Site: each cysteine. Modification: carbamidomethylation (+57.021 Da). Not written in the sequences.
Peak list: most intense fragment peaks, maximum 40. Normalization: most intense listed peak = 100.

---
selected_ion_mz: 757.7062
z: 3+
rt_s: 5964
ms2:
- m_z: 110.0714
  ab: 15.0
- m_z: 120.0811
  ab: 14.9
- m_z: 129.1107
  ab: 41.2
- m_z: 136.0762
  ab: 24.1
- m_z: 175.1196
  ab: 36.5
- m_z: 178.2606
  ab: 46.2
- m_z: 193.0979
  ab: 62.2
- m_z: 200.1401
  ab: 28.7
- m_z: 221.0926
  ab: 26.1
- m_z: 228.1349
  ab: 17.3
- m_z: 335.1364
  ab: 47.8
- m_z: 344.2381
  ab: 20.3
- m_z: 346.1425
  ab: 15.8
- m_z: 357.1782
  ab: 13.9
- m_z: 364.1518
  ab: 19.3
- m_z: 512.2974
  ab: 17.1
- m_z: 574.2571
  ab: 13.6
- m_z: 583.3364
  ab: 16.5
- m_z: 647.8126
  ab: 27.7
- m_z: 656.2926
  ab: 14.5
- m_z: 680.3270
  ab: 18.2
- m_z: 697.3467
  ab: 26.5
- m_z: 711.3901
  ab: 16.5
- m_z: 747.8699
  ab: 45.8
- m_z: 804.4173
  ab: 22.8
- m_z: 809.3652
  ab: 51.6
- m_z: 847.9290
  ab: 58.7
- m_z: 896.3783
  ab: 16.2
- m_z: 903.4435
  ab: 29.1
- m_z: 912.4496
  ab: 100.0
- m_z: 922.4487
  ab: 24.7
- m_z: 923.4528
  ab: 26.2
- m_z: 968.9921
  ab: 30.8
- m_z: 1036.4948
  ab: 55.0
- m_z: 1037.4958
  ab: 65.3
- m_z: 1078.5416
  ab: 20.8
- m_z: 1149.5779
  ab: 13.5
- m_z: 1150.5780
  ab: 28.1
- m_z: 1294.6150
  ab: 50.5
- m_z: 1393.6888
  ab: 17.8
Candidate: GYNIESLTVSETEHQAHLSR (confident, 99%)
Modified residues: none
Molecular formula: C96H151N29O35
Cleavages seen: 14 of 19
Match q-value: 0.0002
Species: Rhizobium etli
Neutral mass: 2270.097 Da
Order not shown by the fragments: G1-Y2, S10-E11, E13-H14, H17-S19
Ion assignments:
912.4496	y16(2+)
193.0979	a2
847.9290	y15(2+)
1294.6150	b12
335.1364	b3
747.8699	y13(2+)
175.1196	y1
968.9921	y17(2+)
903.4435	y16-18(2+)
200.1401	NI-28 internal
647.8126	y11(2+)
697.3467	y12(2+)
221.0926	b2
136.0762	imm(Y)
804.4173	y14(2+)
1078.5416	y9
1393.6888	y12
228.1349	NI internal
512.2974	y4
711.3901	y6
583.3364	y5
110.0714	imm(H)
357.1782	NIE internal

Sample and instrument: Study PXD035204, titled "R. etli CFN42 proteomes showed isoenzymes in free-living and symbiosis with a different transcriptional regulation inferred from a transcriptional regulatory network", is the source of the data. Species sampled: Rhizobium etli CFN 42. Proteins were proteolysed with trypsin. Which instrument and fragmentation? LTQ and HCD.